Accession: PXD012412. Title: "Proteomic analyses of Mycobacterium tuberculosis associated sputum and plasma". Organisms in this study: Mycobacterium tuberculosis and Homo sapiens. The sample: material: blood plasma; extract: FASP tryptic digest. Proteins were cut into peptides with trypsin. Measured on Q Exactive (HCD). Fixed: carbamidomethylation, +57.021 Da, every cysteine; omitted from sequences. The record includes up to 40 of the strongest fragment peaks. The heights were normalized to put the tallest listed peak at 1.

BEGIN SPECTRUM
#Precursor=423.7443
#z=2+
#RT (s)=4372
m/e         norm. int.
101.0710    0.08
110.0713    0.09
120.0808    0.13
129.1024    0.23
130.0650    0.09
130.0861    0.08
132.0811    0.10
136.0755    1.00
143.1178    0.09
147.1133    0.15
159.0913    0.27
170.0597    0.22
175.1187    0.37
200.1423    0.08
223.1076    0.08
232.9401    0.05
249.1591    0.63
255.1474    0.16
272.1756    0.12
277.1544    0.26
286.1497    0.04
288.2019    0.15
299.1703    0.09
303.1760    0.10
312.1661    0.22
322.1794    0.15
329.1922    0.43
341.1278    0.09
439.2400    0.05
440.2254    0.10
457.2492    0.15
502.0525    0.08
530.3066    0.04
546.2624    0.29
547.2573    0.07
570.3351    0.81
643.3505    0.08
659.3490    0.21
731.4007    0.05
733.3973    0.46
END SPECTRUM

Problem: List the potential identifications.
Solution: IYLQPGR (99%)

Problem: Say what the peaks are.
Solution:
y1 175.1187
y3 329.1922
y4 457.2492
y5 570.3351
y6 733.3973
b2 277.1544
y3-NH3 312.1661
y4-H2O 439.2400
y4-NH3 440.2254
a2 249.1591
immonium Q 101.0710
immonium Y 136.0755

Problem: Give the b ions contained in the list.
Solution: b2.

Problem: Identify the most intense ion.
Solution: The annotation at m/z 136.0755 is immonium Y, which stands for the immonium ion of tyrosine.